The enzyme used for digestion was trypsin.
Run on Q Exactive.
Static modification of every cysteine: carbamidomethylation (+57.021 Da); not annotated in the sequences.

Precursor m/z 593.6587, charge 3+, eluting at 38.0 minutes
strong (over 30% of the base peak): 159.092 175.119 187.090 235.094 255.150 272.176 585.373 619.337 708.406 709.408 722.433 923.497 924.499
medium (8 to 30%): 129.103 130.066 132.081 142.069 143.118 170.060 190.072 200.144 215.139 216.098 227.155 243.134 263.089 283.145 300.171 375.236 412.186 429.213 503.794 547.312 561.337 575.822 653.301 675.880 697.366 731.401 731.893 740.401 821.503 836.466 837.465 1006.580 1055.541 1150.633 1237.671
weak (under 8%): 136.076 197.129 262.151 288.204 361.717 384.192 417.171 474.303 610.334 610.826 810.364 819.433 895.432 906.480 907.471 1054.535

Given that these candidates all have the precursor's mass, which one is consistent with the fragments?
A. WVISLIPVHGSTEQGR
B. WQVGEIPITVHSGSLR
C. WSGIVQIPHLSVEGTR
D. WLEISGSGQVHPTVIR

D - WLEISGSGQVHPTVIR.

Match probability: 99%
Fragment ions: 159.092 = immonium W; 175.119 = y1; 215.139 = LE-CO internal; 243.134 = LE internal; 272.176 = a2; 288.204 = y2; 300.171 = b2; 361.717 = y6++; 429.213 = b3; 503.794 = y9++; 547.312 = y10++; 575.822 = y11++; 585.373 = y5; 610.334 = y12-H2O++; 610.826 = y12-NH3++; 619.337 = y12++; 675.880 = y13++; 722.433 = y6; 731.401 = y14-H2O++; 731.893 = y14-NH3++; 740.401 = y14++; 821.503 = y7; 1006.580 = y9; 1150.633 = y11; 1237.671 = y12
Likely co-fragmented peptide: MMSQFSVLSR (2+), giving 262.151 = y2; 263.089 = b2; 375.236 = y3; 474.303 = y4; 561.337 = y5; 708.406 = y6; 836.466 = y7; 923.497 = y8; 1054.535 = y9